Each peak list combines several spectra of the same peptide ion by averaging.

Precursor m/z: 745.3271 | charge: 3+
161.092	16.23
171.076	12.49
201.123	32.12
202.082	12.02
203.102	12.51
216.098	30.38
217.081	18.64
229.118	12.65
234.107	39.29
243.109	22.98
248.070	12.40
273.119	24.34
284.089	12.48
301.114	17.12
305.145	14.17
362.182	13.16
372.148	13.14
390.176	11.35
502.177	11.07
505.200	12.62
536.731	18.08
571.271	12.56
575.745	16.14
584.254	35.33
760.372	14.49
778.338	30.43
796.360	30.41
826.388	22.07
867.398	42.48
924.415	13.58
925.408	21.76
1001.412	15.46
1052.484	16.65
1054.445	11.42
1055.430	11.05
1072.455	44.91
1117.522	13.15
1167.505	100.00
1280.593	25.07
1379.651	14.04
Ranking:
- GANFDKYAGQDIVSN(deam)ASC(cam)TTN, strong
- GANFDKYAGQDIVSNASC(cam)TTN(deam), very weak
The doubt is over which residue is modified.
Modified residues: deamidation on N15 and carbamidomethylation on C18
Calculated mass: 2232.9593 Da
Intensity explained: 67%
Source protein: Glyceraldehyde-3-phosphate dehydrogenase A (gapA, P0A9B2)
Residues: 133-153
Order not shown by the fragments: G1-N3, K6-Y7, S14-T19, T20-N21
Marked peaks (top candidate): [(201.123, "int DI-CO"), (203.102, "int TT"), (216.098, "y2-H2O"), (217.081, "y2-NH3"), (229.118, "int DI"), (234.107, "y2"), (243.109, "b3"), (248.070, "int SC(cam)"), (301.114, "int GQD"), (362.182, "a4"), (372.148, "int AGQD"), (390.176, "b4"), (505.200, "b5"), (575.745, "b11-NH3++"), (584.254, "b11++"), (778.338, "b7-H2O"), (796.360, "b7"), (867.398, "b8"), (924.415, "b9"), (1052.484, "b10"), (1167.505, "b11"), (1280.593, "b12"), (1379.651, "b13")]

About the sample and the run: In terms of species, the sample is from Escherichia coli. How were the ions fragmented? By HCD.